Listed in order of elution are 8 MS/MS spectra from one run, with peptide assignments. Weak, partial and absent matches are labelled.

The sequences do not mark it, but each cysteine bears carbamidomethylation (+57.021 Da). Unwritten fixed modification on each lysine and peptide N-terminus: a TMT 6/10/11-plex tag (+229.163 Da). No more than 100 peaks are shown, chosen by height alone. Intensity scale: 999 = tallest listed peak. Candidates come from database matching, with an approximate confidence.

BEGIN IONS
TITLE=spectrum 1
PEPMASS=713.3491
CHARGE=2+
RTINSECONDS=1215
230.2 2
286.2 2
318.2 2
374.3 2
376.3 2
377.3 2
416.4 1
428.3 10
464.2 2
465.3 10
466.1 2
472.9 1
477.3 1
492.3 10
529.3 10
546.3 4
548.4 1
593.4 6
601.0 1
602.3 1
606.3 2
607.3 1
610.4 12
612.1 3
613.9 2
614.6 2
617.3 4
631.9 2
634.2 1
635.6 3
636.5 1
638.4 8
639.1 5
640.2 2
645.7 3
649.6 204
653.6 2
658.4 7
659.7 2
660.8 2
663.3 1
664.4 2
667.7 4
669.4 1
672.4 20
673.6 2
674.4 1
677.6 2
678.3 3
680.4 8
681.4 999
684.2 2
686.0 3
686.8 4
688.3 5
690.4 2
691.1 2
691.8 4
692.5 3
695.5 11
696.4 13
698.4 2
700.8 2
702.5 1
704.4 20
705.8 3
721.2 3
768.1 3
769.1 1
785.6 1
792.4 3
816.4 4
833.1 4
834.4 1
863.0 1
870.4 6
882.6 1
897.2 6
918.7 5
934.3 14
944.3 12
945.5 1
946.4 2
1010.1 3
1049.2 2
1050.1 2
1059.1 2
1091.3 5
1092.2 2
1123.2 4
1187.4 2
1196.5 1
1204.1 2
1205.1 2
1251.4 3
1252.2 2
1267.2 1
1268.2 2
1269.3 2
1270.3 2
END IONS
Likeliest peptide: M(ox)DM(ox)EEIIQR
ID confidence: 60%
Marked peaks:
precursor-H2O 2+ 704.4

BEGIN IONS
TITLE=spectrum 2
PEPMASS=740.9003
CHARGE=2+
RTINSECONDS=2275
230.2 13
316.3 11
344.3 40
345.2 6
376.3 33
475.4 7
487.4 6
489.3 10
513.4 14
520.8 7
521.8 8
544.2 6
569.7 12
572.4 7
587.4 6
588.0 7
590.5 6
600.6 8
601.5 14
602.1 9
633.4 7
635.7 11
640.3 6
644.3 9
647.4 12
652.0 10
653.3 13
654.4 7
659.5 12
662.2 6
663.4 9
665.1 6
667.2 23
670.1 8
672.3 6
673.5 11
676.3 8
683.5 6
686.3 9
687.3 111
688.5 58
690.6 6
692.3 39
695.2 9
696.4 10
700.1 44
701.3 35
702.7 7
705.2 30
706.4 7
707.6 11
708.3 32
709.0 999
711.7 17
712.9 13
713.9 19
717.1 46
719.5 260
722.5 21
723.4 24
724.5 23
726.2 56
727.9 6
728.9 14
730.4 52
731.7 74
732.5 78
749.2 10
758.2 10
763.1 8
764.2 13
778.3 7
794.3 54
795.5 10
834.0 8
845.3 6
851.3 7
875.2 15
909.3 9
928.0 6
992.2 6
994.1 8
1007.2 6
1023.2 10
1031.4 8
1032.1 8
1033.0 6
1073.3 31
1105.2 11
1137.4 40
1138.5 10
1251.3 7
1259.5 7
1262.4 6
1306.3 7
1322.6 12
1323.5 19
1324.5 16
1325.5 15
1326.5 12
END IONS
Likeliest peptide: NPMDM(ox)GTIK
ID confidence: 90%
Formula: C57[13C]8H111N13[15N]2O19S2
Marked peaks:
b4 687.3
precursor-H2O 2+ 731.7
b4 13C 688.5
y5 794.3
y8 1137.4
b1 344.3
y1 376.3
y5 13C 795.5
y8 13C 1138.5

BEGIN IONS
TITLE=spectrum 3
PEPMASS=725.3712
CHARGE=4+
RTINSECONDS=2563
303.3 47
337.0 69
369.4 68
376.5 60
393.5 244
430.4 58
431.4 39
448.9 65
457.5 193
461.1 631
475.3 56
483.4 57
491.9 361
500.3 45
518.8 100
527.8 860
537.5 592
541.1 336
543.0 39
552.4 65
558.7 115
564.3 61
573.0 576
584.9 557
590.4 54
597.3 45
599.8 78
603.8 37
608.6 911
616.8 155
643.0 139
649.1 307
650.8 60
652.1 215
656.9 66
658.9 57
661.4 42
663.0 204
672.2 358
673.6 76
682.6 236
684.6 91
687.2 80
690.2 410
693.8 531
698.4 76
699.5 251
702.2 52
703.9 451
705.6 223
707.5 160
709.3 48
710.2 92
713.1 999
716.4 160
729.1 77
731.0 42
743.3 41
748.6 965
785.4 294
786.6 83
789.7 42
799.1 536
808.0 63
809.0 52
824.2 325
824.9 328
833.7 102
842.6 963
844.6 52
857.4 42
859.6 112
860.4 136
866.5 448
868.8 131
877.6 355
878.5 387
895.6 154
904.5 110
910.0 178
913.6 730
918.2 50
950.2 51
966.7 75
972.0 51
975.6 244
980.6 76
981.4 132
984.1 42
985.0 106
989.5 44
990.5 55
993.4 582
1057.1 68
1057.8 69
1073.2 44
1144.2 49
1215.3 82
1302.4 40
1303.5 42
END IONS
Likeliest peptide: EAQNLQCAASTAQESCPPKPPR
ID confidence: 99%
Formula: C115[13C]8H202N34[15N]2O40S2
Marked peaks:
y10 2+ 713.1
y11 2+ 748.6
y13 2+ 842.6
y15 2+ or b6 913.6
y6 2+ 461.1
y16 2+ 993.4
y12 2+ 799.1
b14 2+ 866.5
b4 672.2
y20 3+ 824.2
b5 785.4
y17 3+ 705.6
b10 2+ 652.1
y16 3+ 663.0
b15 2+ 910.0
b6-H2O 895.6
y15-H2O 2+ 904.5
b5 13C 786.6
b9 1215.3
y3 369.4

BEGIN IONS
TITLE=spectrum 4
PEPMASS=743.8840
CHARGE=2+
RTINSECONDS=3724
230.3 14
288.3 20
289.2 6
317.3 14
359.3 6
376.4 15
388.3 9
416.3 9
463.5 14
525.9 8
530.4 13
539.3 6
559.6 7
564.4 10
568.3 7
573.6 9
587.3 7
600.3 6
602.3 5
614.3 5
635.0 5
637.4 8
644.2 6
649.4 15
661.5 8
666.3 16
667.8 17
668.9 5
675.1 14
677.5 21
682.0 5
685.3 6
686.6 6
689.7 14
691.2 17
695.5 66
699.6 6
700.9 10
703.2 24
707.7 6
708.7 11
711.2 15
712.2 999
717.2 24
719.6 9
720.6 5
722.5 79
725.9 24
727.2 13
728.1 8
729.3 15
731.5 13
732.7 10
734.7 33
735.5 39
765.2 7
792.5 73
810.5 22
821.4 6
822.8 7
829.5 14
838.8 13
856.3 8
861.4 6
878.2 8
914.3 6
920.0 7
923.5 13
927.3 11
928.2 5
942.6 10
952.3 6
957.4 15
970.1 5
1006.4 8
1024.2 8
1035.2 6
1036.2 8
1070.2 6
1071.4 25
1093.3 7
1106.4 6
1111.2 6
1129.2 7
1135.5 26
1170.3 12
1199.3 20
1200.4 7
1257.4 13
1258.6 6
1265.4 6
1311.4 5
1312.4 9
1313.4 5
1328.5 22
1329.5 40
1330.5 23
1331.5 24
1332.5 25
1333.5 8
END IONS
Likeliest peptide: SAMM(ox)YIQELR
ID confidence: 55%
Next best: SAM(ox)MYIQELR [35%]
Localization is not certain.
Marked peaks (best match): nothing assigned

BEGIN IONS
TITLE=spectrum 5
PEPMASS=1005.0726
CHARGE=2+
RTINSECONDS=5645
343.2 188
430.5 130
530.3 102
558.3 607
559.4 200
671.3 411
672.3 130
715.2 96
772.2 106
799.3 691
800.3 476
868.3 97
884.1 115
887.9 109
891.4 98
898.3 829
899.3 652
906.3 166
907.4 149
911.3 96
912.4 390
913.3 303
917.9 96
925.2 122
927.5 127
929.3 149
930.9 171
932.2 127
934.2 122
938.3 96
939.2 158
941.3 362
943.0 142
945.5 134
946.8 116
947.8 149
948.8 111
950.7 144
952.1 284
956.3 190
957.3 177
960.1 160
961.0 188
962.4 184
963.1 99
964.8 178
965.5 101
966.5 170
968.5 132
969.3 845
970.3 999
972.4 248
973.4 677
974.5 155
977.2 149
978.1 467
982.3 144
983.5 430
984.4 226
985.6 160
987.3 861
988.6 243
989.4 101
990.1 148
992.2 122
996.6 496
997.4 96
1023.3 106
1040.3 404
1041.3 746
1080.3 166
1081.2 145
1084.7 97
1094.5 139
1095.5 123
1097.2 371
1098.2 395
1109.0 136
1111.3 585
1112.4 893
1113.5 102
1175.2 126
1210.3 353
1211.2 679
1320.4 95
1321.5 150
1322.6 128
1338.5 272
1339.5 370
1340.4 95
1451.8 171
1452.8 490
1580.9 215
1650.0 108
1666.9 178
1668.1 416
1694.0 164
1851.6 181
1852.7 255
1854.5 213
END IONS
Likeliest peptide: SLQLQLQAPSGNTVPAR
ID confidence: 99%
Formula: C84[13C]4H150N25[15N]O27
Marked peaks:
y10 969.3
y9 898.3
b5 799.3
b3 558.3
b8 1111.3
b4 671.3
b7 1040.3
b6 912.4
y11 1097.2
y12 1210.3
y13 1338.5
b3 13C 559.4
y3 343.2
b14 1666.9
y14 1451.8
y11-NH3 1080.3
y13-NH3 1321.5
b8-NH3 1094.5
b4 13C 672.3
y13-NH3 13C 1322.6
a3 530.3

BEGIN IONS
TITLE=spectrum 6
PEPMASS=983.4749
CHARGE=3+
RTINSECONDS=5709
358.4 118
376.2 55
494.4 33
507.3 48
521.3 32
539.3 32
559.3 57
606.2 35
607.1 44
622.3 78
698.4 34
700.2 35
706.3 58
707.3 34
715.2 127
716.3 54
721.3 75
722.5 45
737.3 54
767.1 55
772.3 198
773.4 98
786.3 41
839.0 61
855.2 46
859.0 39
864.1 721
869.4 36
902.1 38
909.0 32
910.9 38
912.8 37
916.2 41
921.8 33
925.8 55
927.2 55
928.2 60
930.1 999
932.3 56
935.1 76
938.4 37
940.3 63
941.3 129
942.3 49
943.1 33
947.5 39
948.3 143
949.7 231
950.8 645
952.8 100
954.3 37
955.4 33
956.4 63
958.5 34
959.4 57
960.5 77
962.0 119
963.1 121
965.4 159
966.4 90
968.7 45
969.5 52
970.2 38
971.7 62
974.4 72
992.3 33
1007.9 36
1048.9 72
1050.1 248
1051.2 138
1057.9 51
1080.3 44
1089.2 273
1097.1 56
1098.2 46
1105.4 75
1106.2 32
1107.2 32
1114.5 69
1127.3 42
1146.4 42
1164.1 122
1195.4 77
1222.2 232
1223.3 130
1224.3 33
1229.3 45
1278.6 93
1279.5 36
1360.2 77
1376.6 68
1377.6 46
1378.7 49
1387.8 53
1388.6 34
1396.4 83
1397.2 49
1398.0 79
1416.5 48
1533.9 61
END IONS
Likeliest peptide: YTYDYDGDGQLQSVAVNDRPTWR
ID confidence: 99%
Formula: C127[13C]4H191N34[15N]O43
Marked peaks:
y15 2+ 864.1
b7-H2O or y19 2+ 1089.2
b6 1050.1
b8 1222.2
y17 2+ 949.7
b4 772.3
b6 13C 1051.2
b8 13C 1223.3
y17-NH3 2+ or y17-H2O 2+ 941.3
y5 715.2
y5 2+ 358.4
b4 13C 773.4
y22 2+ 1278.6
b5 935.1
y9 1114.5
y5 13C 716.3
y20 2+ 1146.4
b7 1107.2

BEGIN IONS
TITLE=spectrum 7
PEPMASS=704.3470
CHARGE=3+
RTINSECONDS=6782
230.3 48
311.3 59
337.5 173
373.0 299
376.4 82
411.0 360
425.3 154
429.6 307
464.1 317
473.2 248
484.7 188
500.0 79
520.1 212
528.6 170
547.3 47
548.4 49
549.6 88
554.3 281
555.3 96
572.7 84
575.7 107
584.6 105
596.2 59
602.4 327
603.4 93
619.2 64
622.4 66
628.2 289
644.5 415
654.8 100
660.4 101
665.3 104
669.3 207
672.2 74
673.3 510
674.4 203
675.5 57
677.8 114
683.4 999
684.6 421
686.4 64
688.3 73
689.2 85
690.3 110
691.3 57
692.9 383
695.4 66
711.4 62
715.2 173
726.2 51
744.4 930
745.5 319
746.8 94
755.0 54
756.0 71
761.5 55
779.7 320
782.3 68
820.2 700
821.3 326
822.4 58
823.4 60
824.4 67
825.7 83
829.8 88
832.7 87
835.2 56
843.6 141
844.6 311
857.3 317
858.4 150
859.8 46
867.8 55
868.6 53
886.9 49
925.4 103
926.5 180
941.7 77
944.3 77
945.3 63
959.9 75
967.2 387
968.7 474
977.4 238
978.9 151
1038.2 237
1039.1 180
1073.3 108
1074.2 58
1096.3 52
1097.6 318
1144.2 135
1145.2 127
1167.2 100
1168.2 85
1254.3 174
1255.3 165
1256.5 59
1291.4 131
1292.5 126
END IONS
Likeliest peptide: SGVEAALSEAFHEEYSR
ID confidence: 99%
Formula: C89[13C]4H140N23[15N]O32
Marked peaks:
y5 683.4
b6 744.4
y6 or y14 2+ 820.2
b5 673.3
b16 2+ 968.7
y11 2+ 684.6
y7 967.2
b4 602.4
b13 2+ 779.7
b6 13C 745.5
b7 857.3
y10 2+ 628.2
y4 554.3
b3 473.2
y8 2+ 520.1
b5 13C 674.4
b8-H2O 926.5
b12 2+ 715.2
y3 425.3
b7 13C 858.4
y9 2+ 584.6
y5-H2O 665.3
b15 2+ 925.4
y4 13C 555.3
b4 13C 603.4
b10 2+ 572.7

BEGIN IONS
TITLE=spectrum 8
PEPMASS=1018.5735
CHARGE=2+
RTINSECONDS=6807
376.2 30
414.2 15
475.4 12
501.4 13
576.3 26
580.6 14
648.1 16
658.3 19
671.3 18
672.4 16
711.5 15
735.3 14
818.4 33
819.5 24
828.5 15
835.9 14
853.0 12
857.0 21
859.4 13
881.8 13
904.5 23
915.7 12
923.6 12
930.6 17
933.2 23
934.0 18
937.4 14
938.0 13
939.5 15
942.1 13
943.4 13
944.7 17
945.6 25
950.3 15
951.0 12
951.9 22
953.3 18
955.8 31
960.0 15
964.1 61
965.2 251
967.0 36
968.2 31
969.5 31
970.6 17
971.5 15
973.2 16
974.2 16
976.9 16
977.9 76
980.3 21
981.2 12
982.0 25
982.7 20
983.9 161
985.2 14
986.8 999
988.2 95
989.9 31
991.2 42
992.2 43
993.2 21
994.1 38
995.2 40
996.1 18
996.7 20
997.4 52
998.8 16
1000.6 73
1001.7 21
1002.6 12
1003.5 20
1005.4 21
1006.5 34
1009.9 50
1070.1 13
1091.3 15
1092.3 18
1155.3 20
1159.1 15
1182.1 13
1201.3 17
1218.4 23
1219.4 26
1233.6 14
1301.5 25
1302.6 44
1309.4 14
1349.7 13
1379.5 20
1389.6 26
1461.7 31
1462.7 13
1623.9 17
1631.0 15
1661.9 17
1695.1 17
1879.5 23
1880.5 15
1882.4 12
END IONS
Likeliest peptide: LASM(ox)SPIGTDLETVK
ID confidence: 90%
Formula: C83[13C]8H156N18[15N]2O29S
Marked peaks:
y5 818.4
y1 376.2
y3 576.3
b7 945.6

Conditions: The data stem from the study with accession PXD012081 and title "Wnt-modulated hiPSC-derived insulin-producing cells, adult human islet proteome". organism=Homo sapiens. The sample: run type: fraction series; material: hiPSC-derived pancreatic endocrine cells and adult pancreatic islets (mixed in TMT pool); extract: basic pH reversed-phase peptide fraction. Enzymatic digestion was performed using trypsin. The instrument in this experiment was Orbitrap Fusion; ions were fragmented by CID. Fragments were measured at unit resolution, so match them within 0.5 m/z.